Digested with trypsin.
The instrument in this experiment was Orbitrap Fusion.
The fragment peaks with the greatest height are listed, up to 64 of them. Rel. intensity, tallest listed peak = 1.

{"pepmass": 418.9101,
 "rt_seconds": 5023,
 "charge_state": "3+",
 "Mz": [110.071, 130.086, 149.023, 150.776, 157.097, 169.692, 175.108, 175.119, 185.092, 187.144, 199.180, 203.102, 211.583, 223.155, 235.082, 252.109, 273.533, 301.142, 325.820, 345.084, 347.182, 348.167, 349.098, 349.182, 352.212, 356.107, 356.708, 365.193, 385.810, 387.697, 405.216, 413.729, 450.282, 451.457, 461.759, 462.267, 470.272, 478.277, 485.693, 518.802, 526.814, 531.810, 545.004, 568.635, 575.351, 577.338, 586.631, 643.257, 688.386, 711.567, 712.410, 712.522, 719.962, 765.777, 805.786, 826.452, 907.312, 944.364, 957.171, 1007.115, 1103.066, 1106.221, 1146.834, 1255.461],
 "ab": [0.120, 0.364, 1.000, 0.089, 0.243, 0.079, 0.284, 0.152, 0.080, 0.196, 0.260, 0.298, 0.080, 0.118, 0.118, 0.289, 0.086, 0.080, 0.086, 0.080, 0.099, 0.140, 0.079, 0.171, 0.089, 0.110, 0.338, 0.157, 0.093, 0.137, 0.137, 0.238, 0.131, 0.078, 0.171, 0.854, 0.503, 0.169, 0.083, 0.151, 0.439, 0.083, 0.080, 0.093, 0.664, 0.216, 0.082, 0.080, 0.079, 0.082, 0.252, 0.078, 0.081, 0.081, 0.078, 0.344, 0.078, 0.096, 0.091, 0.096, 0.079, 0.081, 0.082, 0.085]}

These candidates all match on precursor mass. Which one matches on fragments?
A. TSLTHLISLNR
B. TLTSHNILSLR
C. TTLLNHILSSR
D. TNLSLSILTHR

Answer: C
Matched b and y ion counts: 2 for A, 3 for B, 12 for C and 2 for D.

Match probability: 0.99
Fragment assignments: y1 175.119, y3 349.182, y4 462.267, y5 575.351, y6 712.410, y6^2 356.708, y7 826.452, y7^2 413.729, y8^2 470.272, y9^2 526.814, y10^2 577.338, b2 203.102, y7-NH3^2 405.216, y8-NH3^2 461.759, b2-H2O 185.092, a2 175.108, int NH 252.109, int LNH 365.193, int LLNH 478.277, immonium H 110.071